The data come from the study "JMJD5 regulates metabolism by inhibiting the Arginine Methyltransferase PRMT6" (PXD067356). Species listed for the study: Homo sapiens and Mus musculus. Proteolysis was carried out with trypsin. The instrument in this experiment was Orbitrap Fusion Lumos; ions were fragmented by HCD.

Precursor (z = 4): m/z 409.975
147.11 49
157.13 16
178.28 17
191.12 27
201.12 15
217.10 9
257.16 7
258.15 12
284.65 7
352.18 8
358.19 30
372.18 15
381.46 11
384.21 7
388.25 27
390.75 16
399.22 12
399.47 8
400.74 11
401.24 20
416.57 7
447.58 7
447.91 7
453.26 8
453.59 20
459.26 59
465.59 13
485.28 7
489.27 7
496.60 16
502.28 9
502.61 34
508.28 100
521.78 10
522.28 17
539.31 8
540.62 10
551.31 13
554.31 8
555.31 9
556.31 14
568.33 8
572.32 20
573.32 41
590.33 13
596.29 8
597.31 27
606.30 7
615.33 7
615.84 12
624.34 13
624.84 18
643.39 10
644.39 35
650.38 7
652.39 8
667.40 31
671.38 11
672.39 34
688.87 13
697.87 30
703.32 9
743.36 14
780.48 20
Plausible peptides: {"[Carbamyl]-AFQRSSHLVRHQK": "fair, 80%"}
Peak labels:
y1+ 147.11
y4+ 568.33
y5+ 667.40
y6+ 780.48
y6++ 390.75
y10+++ 416.57
y11+++ 459.26
y12+++ 508.28
y12++++ 381.46
y2-H2O+ 257.16
y2-NH3+ 258.15
y4-NH3+ 551.31
y5-NH3+ 650.38
b6-NH3+ 703.32